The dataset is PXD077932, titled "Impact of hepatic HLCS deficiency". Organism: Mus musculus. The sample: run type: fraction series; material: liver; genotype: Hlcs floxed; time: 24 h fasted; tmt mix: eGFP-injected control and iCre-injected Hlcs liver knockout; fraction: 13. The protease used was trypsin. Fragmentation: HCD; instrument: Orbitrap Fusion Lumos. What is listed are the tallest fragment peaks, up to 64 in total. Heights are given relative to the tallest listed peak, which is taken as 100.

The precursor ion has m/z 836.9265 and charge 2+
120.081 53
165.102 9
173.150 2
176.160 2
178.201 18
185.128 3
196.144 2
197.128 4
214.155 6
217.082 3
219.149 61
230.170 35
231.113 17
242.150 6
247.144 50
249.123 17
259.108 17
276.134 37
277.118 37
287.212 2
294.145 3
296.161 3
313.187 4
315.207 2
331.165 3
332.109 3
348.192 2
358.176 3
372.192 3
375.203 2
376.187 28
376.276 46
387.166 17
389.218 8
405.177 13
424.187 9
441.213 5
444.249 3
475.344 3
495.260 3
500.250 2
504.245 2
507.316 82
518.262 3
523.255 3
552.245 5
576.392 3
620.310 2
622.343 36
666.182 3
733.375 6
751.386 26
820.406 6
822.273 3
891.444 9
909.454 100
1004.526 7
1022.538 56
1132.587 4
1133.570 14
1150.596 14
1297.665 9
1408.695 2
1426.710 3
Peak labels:
376.276: y1
507.316: y2
622.343: y3
751.386: y4
909.454: y6
1022.538: y7
1150.596: y8
1297.665: y9
1426.710: y10
247.144: b2
376.187: b3
523.255: b4
733.375: y4-18
820.406: y5-18
891.444: y6-18
1004.526: y7-18
1132.587: y8-18
1133.570: y8-17
1408.695: y10-18
358.176: b3-18
219.149: a2
348.192: a3
495.260: a4
185.128: int LA
214.155: int QL-28
217.082: int SE
242.150: int QL
249.123: int FE-28
259.108: int FE-18
276.134: int FQ
277.118: int FE
313.187: int QLA
332.109: int SED
387.166: int EFQ-18
389.218: int FQL
405.177: int EFQ
424.187: int FEF
518.262: int EFQL
552.245: int FEFQ
120.081: imm F
230.170: intact tag
Rank 1: VFEFQLASEDMK(tmt)
Probability correct: 0.99
Modifications: a TMT 6/10/11-plex tag on K12 | Formula: C73[13C]4H118N15[15N]O23S | Monoisotopic mass: 1671.8381 Da | Error: +0.2 ppm | Explained intensity: 90% | Bonds covered: 9 of 11 | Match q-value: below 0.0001 | Protein's organism: Mus musculus | Neutral mass: 1671.838 Da